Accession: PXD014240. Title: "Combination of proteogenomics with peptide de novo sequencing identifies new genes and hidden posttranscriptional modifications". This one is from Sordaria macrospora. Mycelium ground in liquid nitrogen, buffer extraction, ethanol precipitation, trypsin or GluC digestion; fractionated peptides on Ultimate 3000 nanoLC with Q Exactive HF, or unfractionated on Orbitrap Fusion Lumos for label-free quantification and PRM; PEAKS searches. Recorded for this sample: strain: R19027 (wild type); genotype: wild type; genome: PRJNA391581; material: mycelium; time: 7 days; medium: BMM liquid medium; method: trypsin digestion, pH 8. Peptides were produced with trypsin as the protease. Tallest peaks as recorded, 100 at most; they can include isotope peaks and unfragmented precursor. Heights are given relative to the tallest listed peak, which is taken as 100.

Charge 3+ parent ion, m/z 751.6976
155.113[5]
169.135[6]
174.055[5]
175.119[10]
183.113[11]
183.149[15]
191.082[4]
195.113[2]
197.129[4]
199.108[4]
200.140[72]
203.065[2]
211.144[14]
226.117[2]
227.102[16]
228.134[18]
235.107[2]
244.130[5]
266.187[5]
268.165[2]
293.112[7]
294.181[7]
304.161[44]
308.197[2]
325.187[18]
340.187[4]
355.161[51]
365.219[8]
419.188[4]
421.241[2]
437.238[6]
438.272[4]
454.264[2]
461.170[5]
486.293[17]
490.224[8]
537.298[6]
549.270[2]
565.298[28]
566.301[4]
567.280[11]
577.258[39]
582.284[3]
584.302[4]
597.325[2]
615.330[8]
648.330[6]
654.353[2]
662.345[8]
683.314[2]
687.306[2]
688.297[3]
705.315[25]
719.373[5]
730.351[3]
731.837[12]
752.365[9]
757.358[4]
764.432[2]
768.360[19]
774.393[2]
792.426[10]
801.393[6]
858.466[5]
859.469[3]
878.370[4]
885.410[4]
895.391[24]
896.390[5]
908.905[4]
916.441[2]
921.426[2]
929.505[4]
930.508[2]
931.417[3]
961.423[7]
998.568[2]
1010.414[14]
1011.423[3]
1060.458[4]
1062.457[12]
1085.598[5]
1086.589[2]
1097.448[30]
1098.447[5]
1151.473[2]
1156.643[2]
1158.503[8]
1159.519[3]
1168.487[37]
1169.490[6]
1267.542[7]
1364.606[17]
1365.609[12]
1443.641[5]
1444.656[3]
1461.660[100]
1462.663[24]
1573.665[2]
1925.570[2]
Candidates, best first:
- NLPLPEQPPVASDW[Trp->Kynurenin]QSADER, good
Modifications: oxidation to kynurenine on W14 | Elemental formula: C97H149N27O35 | Theoretical neutral mass: 2252.0709 Da | Precursor error: +0.0 ppm | Share of listed intensity explained: 75% | Cleavages seen: 15 of 19 | Protein match: Uncharacterized protein (SMACR_07838, A0A8S8ZTI9) | Location: 81-100 | Taxon: Sordaria macrospora | Observed mass: 2252.071 Da
Peaks accounted for:
m/z 1461.660: y13+
m/z 200.140: a2+
m/z 355.161: int. PEQ
m/z 304.161: y2+
m/z 577.258: y5+
m/z 1168.487: y10+
m/z 1097.448: y9+
m/z 565.298: int. PLPEQ
m/z 705.315: y6+
m/z 895.391: y7+
m/z 1462.663: y13+ M+1
m/z 228.134: b2+
m/z 325.187: b3+
m/z 1364.606: y12+
m/z 227.102: int. PE
m/z 183.149: int. LP-CO
m/z 211.144: int. LP
m/z 1010.414: y8+
m/z 1365.609: y12+ M+1
m/z 567.280: int. PPVASD
m/z 792.426: b7+
m/z 175.119: y1+
m/z 490.224: y4+
m/z 365.219: int. PPVA
m/z 294.181: int. PPV
m/z 648.330: int. PEQPPV
m/z 1169.490: y10+ M+1
m/z 437.238: int. PLPE
m/z 169.135: int. PV-CO
m/z 1098.447: y9+ M+1
m/z 896.390: y7+ M+1
m/z 1443.641: y13-H2O+
m/z 1085.598: b10+
m/z 197.129: int. PV
m/z 878.370: y7-NH3+
m/z 199.108: int. PE-CO
m/z 419.188: y3+
m/z 340.187: int. LPE
m/z 566.301: int. PLPEQ M+1
m/z 438.272: b4+
m/z 1011.423: y8+ M+1
m/z 1444.656: y13-H2O+ M+1
m/z 308.197: int. PLP
m/z 268.165: int. PVA
m/z 195.113: int. PP
m/z 226.117: int. QP
m/z 549.270: int. PEQPP
m/z 1156.643: b11+
m/z 421.241: b4-NH3+
m/z 764.432: a7+
m/z 687.306: y6-H2O+
m/z 203.065: int. SD